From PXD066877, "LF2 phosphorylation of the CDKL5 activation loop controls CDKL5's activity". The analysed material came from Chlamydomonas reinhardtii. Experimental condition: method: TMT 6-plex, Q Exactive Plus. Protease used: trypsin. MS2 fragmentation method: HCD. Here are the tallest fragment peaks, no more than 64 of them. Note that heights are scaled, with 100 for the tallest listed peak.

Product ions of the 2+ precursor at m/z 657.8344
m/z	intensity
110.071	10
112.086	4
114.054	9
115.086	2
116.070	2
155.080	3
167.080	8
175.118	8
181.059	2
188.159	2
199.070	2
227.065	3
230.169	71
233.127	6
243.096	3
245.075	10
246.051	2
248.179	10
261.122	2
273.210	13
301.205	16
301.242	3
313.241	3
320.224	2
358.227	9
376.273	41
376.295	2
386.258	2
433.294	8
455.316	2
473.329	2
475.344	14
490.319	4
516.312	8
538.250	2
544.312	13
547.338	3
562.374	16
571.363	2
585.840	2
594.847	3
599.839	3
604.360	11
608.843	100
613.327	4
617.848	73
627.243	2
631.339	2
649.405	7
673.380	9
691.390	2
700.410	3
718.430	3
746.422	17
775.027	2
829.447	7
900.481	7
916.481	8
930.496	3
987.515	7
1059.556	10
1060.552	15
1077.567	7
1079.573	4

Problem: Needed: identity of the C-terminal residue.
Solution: Lysine, symbol K.

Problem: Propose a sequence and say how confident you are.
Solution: [TMT6plex]-AGWS[Phospho]GGGGK[TMT6plex] (99%)

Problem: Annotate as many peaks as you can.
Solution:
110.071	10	?
112.086	4	?
114.054	9	?
115.086	2	?
116.070	2	?
155.080	3	?
167.080	8	?
175.118	8	?
181.059	2	?
188.159	2	?
199.070	2	?
227.065	3	?
230.169	71	cleaved tag
233.127	6	?
243.096	3	?
245.075	10	?
246.051	2	?
248.179	10	?
261.122	2	?
273.210	13	a1
301.205	16	b1
301.242	3	?
313.241	3	?
320.224	2	?
358.227	9	b2
376.273	41	y1
376.295	2	?
386.258	2	?
433.294	8	y2
455.316	2	?
473.329	2	?
475.344	14	?
490.319	4	y3
516.312	8	a3
538.250	2	?
544.312	13	b3
547.338	3	y4
562.374	16	?
571.363	2	?
585.840	2	?
594.847	3	?
599.839	3	?
604.360	11	y5
608.843	100	p-H3PO4^2+
613.327	4	b4-H3PO4
617.848	73	?
627.243	2	?
631.339	2	?
649.405	7	?
673.380	9	y6-H3PO4
691.390	2	?
700.410	3	?
718.430	3	?
746.422	17	?
775.027	2	?
829.447	7	?
900.481	7	?
916.481	8	y8-H3PO4
930.496	3	?
987.515	7	?
1059.556	10	?
1060.552	15	?
1077.567	7	?
1079.573	4	?

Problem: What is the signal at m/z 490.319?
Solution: The signal at m/z 490.319 corresponds to y3, namely the last 3 residues (GGK), charge 1+.

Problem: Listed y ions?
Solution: y1, y2, y3, y4 and y5.

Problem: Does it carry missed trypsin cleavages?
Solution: Missed cleavages: none.